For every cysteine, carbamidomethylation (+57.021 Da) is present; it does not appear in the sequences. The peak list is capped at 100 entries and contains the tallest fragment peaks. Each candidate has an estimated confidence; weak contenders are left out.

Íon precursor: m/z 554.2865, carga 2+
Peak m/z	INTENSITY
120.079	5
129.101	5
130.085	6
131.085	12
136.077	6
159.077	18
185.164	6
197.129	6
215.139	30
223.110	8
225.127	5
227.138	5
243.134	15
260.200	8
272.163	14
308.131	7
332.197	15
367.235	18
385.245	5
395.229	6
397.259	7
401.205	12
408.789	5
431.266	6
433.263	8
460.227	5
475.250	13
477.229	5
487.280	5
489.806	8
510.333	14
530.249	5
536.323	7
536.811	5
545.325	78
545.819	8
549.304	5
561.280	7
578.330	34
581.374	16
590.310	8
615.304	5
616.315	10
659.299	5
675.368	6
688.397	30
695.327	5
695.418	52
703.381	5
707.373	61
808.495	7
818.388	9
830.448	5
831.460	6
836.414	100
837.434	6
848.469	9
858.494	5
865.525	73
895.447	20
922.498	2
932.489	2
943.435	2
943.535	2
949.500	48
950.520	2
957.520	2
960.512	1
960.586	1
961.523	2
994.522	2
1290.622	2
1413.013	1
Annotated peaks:
y3+ +NAK: 332.197
y4+ +V: 431.266
y5+ +F: 578.330
y6+ +E: 707.373
y7+ +E: 836.414
y8+ +L: 949.500
y8++: 475.250
b2+ +SA: 159.077
b3+ +L: 272.163
b4+ +E: 401.205
b5+ +E: 530.249
y1-H2O+: 129.101
y1-NH3+: 130.085
y7-H2O+: 818.388
y8-NH3+: 932.489
b6-H2O+: 659.299
b9-H2O+: 943.435
F immonium: 120.079
Peptide candidates:
1) SALEEFVNAK	secure
Chemical formula: C49H78N12O17
Calculated mass: 1106.5608 Da
Intensity explained: 38%
Cleavages seen: 6 of 9
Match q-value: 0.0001
Organism: Actinidia chinensis

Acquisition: Material from Actinidia chinensis was analysed. The sample: material: extracellular vesicles from pollen; treatment: germinated pollen; medium: germination medium (10% sucrose, boric acid, calcium nitrate). Protein digestion was performed with trypsin. Which instrument? TripleTOF 6600.